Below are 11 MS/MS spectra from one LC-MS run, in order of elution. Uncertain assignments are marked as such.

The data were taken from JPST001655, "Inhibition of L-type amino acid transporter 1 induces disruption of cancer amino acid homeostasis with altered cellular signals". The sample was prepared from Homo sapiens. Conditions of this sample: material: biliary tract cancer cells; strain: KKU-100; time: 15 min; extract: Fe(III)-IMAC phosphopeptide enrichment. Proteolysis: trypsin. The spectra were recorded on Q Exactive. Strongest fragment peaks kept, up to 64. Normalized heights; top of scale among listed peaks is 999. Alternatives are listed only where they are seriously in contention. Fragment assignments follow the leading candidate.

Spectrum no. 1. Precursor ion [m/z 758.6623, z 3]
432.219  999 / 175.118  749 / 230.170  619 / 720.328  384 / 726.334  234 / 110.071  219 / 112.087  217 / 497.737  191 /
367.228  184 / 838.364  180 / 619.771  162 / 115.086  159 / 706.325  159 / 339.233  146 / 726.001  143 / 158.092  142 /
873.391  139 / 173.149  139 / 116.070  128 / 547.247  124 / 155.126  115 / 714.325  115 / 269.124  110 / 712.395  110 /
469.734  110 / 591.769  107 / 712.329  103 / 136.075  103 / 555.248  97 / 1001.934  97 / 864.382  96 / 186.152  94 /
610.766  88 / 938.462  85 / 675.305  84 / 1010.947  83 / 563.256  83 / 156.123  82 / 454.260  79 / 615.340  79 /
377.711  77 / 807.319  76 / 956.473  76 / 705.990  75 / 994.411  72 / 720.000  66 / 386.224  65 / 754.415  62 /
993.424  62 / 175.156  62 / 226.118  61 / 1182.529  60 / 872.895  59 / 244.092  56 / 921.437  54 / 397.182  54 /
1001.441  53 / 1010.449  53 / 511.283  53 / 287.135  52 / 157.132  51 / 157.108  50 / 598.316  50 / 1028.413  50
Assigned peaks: {"175.118": "y1 +R", "432.219": "y4 +GAE", "367.228": "b1 +(tmt)-H", "454.260": "b2 +S", "511.283": "b3 +G", "598.316": "b4 +S", "754.415": "b5 +R", "377.711": "b5²⁺", "956.473": "b7 +SD", "157.108": "y1-H2O", "158.092": "y1-NH3", "287.135": "y2-NH3", "938.462": "b7-H2O", "469.734": "b7-H2O²⁺", "1182.529": "b9-H2O", "591.769": "b9-H2O²⁺", "339.233": "a1", "110.071": "Imm-H", "112.087": "Imm-R-NH3", "136.075": "Imm-Y", "230.170": "intact tag"}
Peptide: (tmt)-HSGSRSDEDRY(ph)QNGAER isolated at M+1
How sure: 0.65
Measured neutral mass: 2272.965 Da (M+1 peak)

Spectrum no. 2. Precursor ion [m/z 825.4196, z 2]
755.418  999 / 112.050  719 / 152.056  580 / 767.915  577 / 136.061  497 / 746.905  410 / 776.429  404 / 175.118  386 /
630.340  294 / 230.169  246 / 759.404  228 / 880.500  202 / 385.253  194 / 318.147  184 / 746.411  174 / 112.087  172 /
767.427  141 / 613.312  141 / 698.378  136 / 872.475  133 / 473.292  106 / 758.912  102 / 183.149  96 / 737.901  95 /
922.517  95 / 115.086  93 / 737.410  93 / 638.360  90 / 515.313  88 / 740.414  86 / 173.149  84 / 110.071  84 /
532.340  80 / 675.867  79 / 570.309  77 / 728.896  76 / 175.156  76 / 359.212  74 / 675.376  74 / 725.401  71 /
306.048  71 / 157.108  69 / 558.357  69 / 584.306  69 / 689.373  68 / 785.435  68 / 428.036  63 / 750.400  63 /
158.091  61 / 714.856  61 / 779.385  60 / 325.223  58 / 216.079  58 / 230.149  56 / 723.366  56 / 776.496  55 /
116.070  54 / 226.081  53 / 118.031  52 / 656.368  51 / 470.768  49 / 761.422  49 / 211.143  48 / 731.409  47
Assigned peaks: {"175.118": "y1 +R", "385.253": "y3 +PI", "359.212": "b1 +(tmt)-E", "515.313": "b2 +R", "630.340": "b3 +D", "157.108": "y1-H2O", "158.091": "y1-NH3", "638.360": "y6-H3PO4", "922.517": "y8-H3PO4", "613.312": "b3-NH3", "584.306": "b8-H3PO4²⁺", "689.373": "b10-H3PO4²⁺", "776.429": "p-H3PO4²⁺", "112.087": "Imm-R-NH3", "230.169": "intact tag"}
Peptide: (tmt)-ERDQRPSS(ph)PIR
How sure: 0.85
Alternative assignments: (tmt)-ERDQRPS(ph)SPIR [0.10]
Modifications: a TMT 6/10/11-plex tag on the N-terminus and phosphorylation on S8
Precursor mass error: -0.2 ppm
Measured neutral mass: 1648.825 Da
Residues whose order the peaks leave open: Q4-S8, P9-I10

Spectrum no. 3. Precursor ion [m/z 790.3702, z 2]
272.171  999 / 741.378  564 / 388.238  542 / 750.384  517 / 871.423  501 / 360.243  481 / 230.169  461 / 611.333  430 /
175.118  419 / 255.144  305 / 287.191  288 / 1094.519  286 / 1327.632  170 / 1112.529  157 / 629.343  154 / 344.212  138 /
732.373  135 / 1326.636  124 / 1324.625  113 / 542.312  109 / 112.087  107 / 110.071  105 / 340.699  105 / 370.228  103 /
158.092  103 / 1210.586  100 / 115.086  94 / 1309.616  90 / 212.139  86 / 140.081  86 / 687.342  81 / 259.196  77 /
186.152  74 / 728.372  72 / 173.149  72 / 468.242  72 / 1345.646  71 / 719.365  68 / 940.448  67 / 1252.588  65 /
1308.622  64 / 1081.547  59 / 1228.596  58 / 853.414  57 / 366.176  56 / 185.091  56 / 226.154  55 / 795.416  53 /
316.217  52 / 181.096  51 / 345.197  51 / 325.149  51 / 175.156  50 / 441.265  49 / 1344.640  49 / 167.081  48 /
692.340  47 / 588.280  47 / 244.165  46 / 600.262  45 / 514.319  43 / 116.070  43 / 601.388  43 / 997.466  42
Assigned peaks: {"175.118": "y1 +R", "272.171": "y2 +P", "687.342": "y6", "871.423": "y8 +PS", "287.191": "b1 +(tmt)-G", "388.238": "b2 +T", "542.312": "b4 +PG", "158.092": "y1-NH3", "255.144": "y2-NH3", "853.414": "y8-H2O", "940.448": "y9-H3PO4", "997.466": "y10-H3PO4", "1094.519": "y11-H3PO4", "370.228": "b2-H2O", "611.333": "b5-H3PO4", "795.416": "b7-H3PO4", "1081.547": "b10-H3PO4", "1210.586": "b11-H3PO4", "259.196": "a1", "360.243": "a2", "514.319": "a4", "741.378": "p-H3PO4²⁺", "167.081": "internal PS-H2O", "185.091": "internal PS", "600.262": "internal PSGTQE", "112.087": "Imm-R-NH3", "230.169": "intact tag"}
Peptide: (tmt)-GTPGS(ph)PSGTQEPR
How sure: 0.85
Alternative assignments: (tmt)-GTPGSPS(ph)GTQEPR [0.15]
Modifications: a TMT 6/10/11-plex tag on the N-terminus and phosphorylation on S5
Precursor mass error: +1.0 ppm
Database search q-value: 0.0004
Measured neutral mass: 1578.726 Da
Residues whose order the peaks leave open: P3-G4, P6-S7, G8-E11

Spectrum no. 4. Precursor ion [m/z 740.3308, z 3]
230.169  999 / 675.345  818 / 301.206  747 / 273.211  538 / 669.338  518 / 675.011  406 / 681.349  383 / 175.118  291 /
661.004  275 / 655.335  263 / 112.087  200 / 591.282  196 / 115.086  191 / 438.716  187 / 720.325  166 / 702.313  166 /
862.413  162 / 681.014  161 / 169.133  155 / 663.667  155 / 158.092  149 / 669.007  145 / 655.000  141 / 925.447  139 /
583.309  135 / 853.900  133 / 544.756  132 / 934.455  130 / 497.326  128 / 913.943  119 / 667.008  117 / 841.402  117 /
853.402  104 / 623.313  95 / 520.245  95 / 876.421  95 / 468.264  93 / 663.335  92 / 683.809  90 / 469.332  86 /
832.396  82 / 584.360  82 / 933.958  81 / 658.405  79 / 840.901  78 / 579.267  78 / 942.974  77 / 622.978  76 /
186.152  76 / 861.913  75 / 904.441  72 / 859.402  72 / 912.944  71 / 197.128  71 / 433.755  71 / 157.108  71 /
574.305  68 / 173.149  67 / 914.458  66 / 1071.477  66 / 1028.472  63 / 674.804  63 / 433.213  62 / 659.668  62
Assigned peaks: {"175.118": "y1 +R", "433.213": "y5", "520.245": "y6 +S", "591.282": "y7 +A", "720.325": "y8 +E", "876.421": "y9 +R", "438.716": "y9²⁺", "544.756": "y11²⁺ +PD", "301.206": "b1 +(tmt)-A", "497.326": "b3 +PV", "584.360": "b4 +S", "157.108": "y1-H2O", "158.092": "y1-NH3", "702.313": "y8-H2O", "859.402": "y9-NH3", "1071.477": "y11-NH3", "579.267": "y12-H3PO4²⁺", "433.755": "b7-H3PO4²⁺", "273.211": "a1", "469.332": "a3", "112.087": "Imm-R-NH3", "230.169": "intact tag"}
Peptide: (tmt)-APVSGS(ph)RS(ph)PDREASGSGGR
How sure: 0.90
Alternative assignments: (tmt)-APVS(ph)GSRS(ph)PDREASGSGGR [0.05]
Modifications: a TMT 6/10/11-plex tag on the N-terminus, phosphorylation on S6 and phosphorylation on S8
Precursor mass error: -1.2 ppm
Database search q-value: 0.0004
Measured neutral mass: 2217.971 Da
Residues whose order the peaks leave open: P2-V3, G5-S8, P9-D10, G15-G18

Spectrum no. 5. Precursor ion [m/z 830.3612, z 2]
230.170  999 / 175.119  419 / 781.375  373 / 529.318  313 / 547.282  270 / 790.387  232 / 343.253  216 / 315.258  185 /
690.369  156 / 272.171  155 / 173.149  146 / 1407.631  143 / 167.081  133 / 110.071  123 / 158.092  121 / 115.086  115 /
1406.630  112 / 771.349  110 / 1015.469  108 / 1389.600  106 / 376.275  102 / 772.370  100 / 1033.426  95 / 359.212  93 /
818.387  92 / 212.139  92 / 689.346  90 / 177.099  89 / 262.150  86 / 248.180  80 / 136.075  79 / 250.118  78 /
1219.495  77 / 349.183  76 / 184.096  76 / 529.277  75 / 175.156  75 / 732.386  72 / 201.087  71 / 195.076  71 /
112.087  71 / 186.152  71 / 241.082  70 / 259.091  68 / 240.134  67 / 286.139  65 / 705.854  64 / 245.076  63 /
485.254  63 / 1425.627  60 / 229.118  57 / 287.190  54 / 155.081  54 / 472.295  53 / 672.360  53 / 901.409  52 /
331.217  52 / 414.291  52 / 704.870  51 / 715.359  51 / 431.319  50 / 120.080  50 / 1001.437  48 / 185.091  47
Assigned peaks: {"175.119": "y1 +R", "262.150": "y2 +S", "349.183": "y3 +S", "547.282": "y5 +PT", "343.253": "b1 +(tmt)-L", "414.291": "b2 +A", "529.318": "b3 +D", "689.346": "b4 +C(cam)", "818.387": "b5 +E", "158.092": "y1-NH3", "529.277": "y5-H2O", "1033.426": "y9-H3PO4", "1219.495": "y11-H3PO4", "1015.469": "b7-H3PO4", "315.258": "a1", "781.375": "p-H3PO4²⁺", "286.139": "internal PTS", "112.087": "Imm-R-NH3", "230.170": "intact tag"}
Peptide: (tmt)-LADC(cam)EQS(ph)PTSSR
How sure: 0.90
Modifications: a TMT 6/10/11-plex tag on the N-terminus, carbamidomethylation on C4 and phosphorylation on S7
Precursor mass error: -5.8 ppm
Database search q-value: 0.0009
Measured neutral mass: 1658.708 Da
Residues whose order the peaks leave open: Q6-S7, P8-T9

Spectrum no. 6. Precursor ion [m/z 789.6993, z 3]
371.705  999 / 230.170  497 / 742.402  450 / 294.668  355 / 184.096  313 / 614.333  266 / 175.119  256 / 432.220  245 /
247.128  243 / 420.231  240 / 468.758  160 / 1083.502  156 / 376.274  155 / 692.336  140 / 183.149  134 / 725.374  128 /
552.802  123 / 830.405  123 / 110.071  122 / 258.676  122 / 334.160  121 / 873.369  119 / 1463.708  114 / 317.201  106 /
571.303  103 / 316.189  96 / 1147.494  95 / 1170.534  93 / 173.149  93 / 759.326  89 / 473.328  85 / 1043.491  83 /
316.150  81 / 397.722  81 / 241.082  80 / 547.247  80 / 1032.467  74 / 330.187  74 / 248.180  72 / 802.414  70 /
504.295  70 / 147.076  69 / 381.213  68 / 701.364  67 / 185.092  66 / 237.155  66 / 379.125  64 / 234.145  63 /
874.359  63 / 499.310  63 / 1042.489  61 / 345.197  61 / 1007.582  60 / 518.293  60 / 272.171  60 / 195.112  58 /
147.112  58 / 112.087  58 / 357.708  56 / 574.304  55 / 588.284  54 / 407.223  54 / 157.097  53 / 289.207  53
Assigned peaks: {"175.119": "y1 +R", "432.220": "y3 +QE", "547.247": "y4 +D", "1147.494": "y9", "317.201": "b1 +(tmt)-S", "237.155": "b2²⁺ +R", "294.668": "b3²⁺ +D", "330.187": "b4²⁺ +A", "1032.467": "b16²⁺", "759.326": "y6-CH4SO", "873.369": "y7-CH4SO", "1083.502": "y9-CH4SO", "1170.534": "y10-CH4SO", "1463.708": "y13-CH4SO", "571.303": "b3-NH3", "742.402": "b5-H3PO4", "371.705": "b5-H3PO4²⁺", "420.231": "b6-H3PO4²⁺", "468.758": "b7-H3PO4²⁺", "518.293": "b8-H3PO4²⁺", "289.207": "a1", "157.097": "internal SP-CO", "185.092": "internal SP", "195.112": "internal PP", "381.213": "internal PPVS", "112.087": "Imm-R-NH3", "230.170": "intact tag"}
Peptide: (tmt)-SRDAT(ph)PPVSPINM(ox)EDQER
How sure: 0.99
Modifications: a TMT 6/10/11-plex tag on the N-terminus, phosphorylation on T5 and oxidation on M13
Precursor mass error: -0.7 ppm
Measured neutral mass: 2366.076 Da
Residues whose order the peaks leave open: T5-S9, P10-E14

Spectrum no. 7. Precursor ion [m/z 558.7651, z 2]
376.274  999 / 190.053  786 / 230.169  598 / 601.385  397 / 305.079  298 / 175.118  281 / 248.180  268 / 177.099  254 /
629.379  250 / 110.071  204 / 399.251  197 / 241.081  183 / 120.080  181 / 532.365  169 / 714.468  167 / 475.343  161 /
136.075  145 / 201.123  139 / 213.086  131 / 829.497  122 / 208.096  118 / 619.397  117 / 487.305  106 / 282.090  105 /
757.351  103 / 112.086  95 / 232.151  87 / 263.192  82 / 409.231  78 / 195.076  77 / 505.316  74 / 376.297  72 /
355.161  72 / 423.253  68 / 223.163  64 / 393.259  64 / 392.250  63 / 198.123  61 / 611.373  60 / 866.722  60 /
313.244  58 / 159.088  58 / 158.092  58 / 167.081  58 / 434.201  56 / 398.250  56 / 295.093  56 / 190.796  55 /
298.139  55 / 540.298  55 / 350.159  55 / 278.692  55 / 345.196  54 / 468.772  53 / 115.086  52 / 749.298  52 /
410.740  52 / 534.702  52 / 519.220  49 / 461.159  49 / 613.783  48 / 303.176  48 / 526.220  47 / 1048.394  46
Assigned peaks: {"376.274": "y1 +K(tmt)", "475.343": "y2 +V", "532.365": "y3 +G", "190.053": "b1 +(ac)-M(ox)", "305.079": "b2 +D", "601.385": "y4-H3PO4", "714.468": "y5-H3PO4", "829.497": "y6-H3PO4", "241.081": "b2-CH4SO", "230.169": "intact tag"}
Peptide: (ac)-M(ox)DLS(ph)GVK(tmt)
How sure: 0.90
Alternative assignments: (ac)-M(ox)DIS(ph)GVK(tmt) [0.10]
Modifications: acetylation on the N-terminus, oxidation on M1, phosphorylation on S4 and a TMT 6/10/11-plex tag on K7
Precursor mass error: +1.8 ppm
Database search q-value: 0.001
Measured neutral mass: 1115.516 Da
Residues whose order the peaks leave open: L3-S4

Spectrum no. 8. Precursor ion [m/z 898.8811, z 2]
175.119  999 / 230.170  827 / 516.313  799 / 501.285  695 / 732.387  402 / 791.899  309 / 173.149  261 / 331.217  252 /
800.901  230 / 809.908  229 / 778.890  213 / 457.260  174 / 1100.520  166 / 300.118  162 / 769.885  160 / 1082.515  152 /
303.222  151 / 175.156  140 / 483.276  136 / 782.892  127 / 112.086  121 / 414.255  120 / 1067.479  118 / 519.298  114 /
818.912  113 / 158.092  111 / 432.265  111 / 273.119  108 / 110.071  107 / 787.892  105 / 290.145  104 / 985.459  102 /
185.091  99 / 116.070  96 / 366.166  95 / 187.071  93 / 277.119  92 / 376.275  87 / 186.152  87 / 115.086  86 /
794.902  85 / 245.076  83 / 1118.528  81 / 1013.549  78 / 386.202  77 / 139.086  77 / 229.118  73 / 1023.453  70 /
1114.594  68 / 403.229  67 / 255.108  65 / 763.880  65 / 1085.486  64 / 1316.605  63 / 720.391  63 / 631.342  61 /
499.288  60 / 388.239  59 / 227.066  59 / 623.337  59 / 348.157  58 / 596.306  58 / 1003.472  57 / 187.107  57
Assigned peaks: {"175.119": "y1 +R", "290.145": "y2 +D", "403.229": "y3 +L", "516.313": "y4 +L", "631.342": "y5 +D", "732.387": "y6 +T", "331.217": "b1 +(tmt)-T", "432.265": "b2 +T", "158.092": "y1-NH3", "273.119": "y2-NH3", "386.202": "y3-NH3", "499.288": "y4-NH3", "1003.472": "y9-H3PO4", "1100.520": "y10-H3PO4", "414.255": "b2-H2O", "501.285": "b3-H3PO4", "303.222": "a1", "229.118": "internal DL", "112.086": "Imm-R-NH3", "230.170": "intact tag"}
Peptide: (tmt)-TTS(ph)PS(ph)SDTDLLDR
How sure: 0.60
Alternative assignments: (tmt)-TTS(ph)PSS(ph)DTDLLDR [0.35]
Measured neutral mass: 1795.748 Da

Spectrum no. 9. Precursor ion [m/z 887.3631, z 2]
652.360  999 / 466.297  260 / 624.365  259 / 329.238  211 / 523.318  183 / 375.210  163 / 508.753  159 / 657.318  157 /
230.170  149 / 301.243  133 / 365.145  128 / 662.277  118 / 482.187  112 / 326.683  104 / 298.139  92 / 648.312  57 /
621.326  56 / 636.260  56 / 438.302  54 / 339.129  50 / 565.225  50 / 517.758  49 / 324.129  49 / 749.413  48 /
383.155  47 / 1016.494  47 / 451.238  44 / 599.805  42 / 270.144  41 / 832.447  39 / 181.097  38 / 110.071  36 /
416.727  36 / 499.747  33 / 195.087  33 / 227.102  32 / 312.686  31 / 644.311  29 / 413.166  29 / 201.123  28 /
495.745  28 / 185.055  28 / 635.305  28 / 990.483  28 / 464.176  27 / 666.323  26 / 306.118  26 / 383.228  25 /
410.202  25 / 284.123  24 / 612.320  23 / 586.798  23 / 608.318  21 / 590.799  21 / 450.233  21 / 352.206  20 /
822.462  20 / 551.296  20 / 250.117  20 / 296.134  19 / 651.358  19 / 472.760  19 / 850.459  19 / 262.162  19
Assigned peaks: {"329.238": "b1 +(tmt)-V", "466.297": "b2 +H", "523.318": "b3 +G", "652.360": "b4 +E", "749.413": "b5 +P", "850.459": "b6 +T", "832.447": "b6-H2O", "416.727": "b6-H2O²⁺", "517.758": "b8-H3PO4²⁺", "301.243": "a1", "438.302": "a2", "624.365": "a4", "822.462": "a6", "195.087": "internal HG", "227.102": "internal EP", "284.123": "internal GEP", "306.118": "internal HGE-H2O", "324.129": "internal HGE", "110.071": "Imm-H", "230.170": "intact tag"}
Peptide: (tmt)-VHGEPTS(ph)DLS(ph)DID
How sure: 0.80
Alternative assignments: (tmt)-VHGEPT(ph)SDLS(ph)DID [0.20]
Measured neutral mass: 1772.712 Da

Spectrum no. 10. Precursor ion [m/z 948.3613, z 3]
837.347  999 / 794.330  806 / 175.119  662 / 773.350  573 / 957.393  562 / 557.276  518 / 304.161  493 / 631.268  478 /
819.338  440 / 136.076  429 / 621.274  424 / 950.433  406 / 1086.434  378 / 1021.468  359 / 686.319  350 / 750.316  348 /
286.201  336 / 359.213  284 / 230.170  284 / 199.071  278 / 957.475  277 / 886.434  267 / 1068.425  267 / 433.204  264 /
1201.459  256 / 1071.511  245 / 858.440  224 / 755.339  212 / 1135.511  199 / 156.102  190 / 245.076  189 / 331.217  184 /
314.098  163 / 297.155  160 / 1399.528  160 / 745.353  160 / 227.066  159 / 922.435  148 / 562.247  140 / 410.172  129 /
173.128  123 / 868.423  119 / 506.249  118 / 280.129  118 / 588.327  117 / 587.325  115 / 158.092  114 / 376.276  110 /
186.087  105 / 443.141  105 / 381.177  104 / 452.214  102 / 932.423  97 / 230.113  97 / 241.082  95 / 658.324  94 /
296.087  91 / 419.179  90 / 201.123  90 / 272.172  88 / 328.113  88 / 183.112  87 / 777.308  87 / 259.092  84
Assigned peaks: {"175.119": "y1 +R", "304.161": "y2 +E", "433.204": "y3 +E", "562.247": "y4 +E", "359.213": "b1 +(tmt)-E", "506.249": "b2 +M(ox)", "621.274": "b3 +D", "750.316": "b4 +E", "837.347": "b5 +S", "950.433": "b6 +L", "1021.468": "b7 +A", "1135.511": "b8 +N", "158.092": "y1-NH3", "631.268": "y5-H3PO4", "794.330": "y6-H3PO4", "957.393": "y7-H3PO4", "1086.434": "y8-H3PO4", "1201.459": "y9-H3PO4", "557.276": "b3-CH4SO", "686.319": "b4-CH4SO", "773.350": "b5-CH4SO", "819.338": "b5-H2O", "886.434": "b6-CH4SO", "932.423": "b6-H2O", "957.475": "b7-CH4SO", "1071.511": "b8-CH4SO", "331.217": "a1", "922.435": "a6", "173.128": "internal SL-CO", "183.112": "internal SL-H2O", "186.087": "internal AN", "201.123": "internal SL", "227.066": "internal DE-H2O", "241.082": "internal EE-H2O", "245.076": "internal DE", "259.092": "internal EE", "136.076": "Imm-Y", "230.170": "intact tag"}
Peptide: (tmt)-EM(ox)DESLANLS(ph)EDEYYS(ph)EEER
How sure: 0.99
Modifications: a TMT 6/10/11-plex tag on the N-terminus, oxidation on M2, phosphorylation on S10 and phosphorylation on S16
Precursor mass error: -1.2 ppm
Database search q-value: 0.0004
Measured neutral mass: 2842.062 Da
Residues whose order the peaks leave open: L9-S16

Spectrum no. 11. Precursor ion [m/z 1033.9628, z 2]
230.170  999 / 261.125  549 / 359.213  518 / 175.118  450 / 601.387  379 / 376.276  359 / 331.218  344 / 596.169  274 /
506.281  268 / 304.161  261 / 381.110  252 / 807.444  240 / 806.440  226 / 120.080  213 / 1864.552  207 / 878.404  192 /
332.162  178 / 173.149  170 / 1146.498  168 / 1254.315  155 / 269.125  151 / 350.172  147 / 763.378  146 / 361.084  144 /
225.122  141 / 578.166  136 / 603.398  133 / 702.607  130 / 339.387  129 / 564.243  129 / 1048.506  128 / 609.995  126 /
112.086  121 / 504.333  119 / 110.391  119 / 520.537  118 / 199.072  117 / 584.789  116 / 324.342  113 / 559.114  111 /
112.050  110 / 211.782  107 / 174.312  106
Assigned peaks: {"175.118": "y1 +R", "304.161": "y2 +E", "806.440": "y6", "359.213": "b1 +(tmt)-E", "506.281": "b2 +F", "763.378": "b5 +AGE", "878.404": "b6 +D", "331.218": "a1", "112.086": "Imm-R-NH3", "120.080": "Imm-F", "230.170": "intact tag"}
Peptide: (tmt)-EFAGEDTS(ph)DLFLEER
How sure: 0.50
Alternative assignments: (tmt)-EFAGEDT(ph)SDLFLEER [0.45]
Measured neutral mass: 2065.911 Da